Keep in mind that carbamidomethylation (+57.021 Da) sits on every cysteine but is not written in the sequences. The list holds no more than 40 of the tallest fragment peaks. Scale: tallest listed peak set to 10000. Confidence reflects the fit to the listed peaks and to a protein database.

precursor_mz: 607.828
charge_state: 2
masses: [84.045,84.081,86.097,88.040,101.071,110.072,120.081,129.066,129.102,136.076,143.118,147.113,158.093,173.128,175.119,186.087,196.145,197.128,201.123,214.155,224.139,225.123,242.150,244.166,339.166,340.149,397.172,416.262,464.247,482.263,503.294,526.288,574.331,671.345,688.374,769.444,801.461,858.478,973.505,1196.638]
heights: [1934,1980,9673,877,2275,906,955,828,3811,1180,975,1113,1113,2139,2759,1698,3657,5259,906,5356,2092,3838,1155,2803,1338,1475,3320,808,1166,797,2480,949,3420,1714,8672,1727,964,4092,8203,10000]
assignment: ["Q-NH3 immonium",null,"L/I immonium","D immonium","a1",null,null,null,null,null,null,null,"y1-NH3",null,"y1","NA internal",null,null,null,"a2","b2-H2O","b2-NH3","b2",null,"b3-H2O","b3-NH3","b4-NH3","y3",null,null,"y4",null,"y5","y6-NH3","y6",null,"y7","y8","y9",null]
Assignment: QLDGLNASQIR (99%)
Molecular formula: C50H87N17O18
Matched intensity: 63%
Bond coverage: 8 of 10
Species: Mus musculus
Specificity: one end was not made by the enzyme

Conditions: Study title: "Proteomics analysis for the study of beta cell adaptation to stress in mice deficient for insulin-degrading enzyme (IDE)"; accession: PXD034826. Sampled organism(s): Mus musculus. Experimental condition: strain: NOD; material: pancreatic islets. The peptides result from digestion with trypsin. These spectra were measured on timsTOF. Note that fragments of known charge are reported as if singly charged.